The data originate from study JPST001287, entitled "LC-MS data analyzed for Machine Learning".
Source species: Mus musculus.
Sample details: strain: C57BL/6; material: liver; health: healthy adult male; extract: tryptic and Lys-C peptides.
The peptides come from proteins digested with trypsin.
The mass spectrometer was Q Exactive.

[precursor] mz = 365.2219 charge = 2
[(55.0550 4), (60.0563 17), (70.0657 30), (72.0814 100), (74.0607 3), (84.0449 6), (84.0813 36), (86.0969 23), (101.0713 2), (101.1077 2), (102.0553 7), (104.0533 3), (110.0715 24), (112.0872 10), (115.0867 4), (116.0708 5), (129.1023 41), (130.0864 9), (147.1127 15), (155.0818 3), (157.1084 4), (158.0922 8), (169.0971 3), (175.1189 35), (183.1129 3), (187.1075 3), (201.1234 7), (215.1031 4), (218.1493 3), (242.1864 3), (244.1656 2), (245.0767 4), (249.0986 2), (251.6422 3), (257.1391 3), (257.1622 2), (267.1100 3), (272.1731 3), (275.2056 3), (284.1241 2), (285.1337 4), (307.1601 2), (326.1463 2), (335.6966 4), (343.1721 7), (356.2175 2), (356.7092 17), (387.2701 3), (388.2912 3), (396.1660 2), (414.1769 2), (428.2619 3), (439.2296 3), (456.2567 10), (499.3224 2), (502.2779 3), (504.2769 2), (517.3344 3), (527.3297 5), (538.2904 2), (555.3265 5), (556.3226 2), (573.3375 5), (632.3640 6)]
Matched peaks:
72.0814	imm(V)
84.0813	imm(K-NH3)
175.1189	y1
356.7092	precursor-NH3++
112.0872	imm(R-NH3)
456.2567	b5
158.0922	y1-NH3
84.0449	imm(Q-NH3)
527.3297	a6
555.3265	b6
157.1084	y1-H2O
428.2619	a5
439.2296	b5-NH3
356.2175	precursor-H2O++
101.0713	a1
538.2904	b6-NH3
257.1622	b2
101.1077	imm(K)
Peptide matches: {"QKAAGVR": "outside chance, 30%", "RKGSGPK": "outside chance, 10%"}
Neutral mass: 728.429 Da